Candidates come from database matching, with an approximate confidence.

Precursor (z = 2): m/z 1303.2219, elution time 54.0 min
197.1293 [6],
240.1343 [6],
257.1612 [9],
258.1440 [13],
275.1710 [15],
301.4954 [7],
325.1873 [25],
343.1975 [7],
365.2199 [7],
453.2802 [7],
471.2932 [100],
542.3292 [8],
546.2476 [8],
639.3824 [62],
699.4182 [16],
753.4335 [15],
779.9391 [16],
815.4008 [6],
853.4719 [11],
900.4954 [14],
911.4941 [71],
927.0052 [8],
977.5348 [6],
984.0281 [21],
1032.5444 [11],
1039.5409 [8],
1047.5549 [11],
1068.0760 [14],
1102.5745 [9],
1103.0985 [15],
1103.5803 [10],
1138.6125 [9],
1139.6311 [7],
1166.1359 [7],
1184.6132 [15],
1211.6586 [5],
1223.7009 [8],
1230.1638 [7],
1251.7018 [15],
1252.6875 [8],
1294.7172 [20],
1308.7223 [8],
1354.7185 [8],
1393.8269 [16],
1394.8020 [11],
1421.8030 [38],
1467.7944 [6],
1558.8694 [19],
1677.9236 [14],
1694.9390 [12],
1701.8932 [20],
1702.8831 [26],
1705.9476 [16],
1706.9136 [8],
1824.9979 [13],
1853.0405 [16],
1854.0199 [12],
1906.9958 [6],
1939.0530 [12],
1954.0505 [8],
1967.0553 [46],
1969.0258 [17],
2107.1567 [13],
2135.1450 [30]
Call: LAVATSRPDQVIGIHFFNPAPVQK (high)
Mods: none; Chemical formula: C120H189N33O32; Calculated mass: 2604.4176 Da; Matched intensity: 77%; Bond coverage: 15 of 23; Species: Streptomyces peucetius; Measured neutral mass: 2604.429 Da; Residues the ladder does not order: L1-R7, P8-D9, P21-V22
Fragment ions: 197.13 (int(PV)) | 257.16 (y2-H2O) | 258.14 (y2-NH3) | 275.17 (y2) | 325.19 (int(PVQ)) | 343.20 (int(AVAT)) | 365.22 (int(PAPV)) | 453.28 (y4-H2O) | 471.29 (y4) | 542.33 (y5) | 546.25 (int(HFFN)) | 639.38 (y6) | 699.42 (b7) | 753.43 (y7) | 779.94 (b15(2+)) | 853.47 (b16(2+)) | 900.50 (y8) | 911.49 (b9) | 927.01 (b17(2+)) | 984.03 (b18(2+)) | 1032.54 (b19(2+)) | 1039.54 (b10) | 1047.55 (y9) | 1068.08 (b20(2+)) | 1138.61 (b11) | 1166.14 (b22(2+)) | 1184.61 (y10) | 1230.16 (b23(2+)) | 1251.70 (b12) | 1294.72 (precursor-NH3(2+)) | 1308.72 (b13) | 1354.72 (y12) | 1421.80 (b14) | 1467.79 (y13) | 1558.87 (b15) | 1677.92 (y15-NH3) | 1694.94 (y15) | 1705.95 (b16) | 1907.00 (y17) | 1939.05 (a18) | 1967.06 (b18) | 2107.16 (a20) | 2135.15 (b20)

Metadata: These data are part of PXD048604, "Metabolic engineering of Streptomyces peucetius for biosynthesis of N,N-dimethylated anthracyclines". Source organism: Streptomyces peucetius subsp. caesius. Digestion: trypsin. The peptide ions were fragmented by HCD; the mass spectrometer was Q Exactive HF.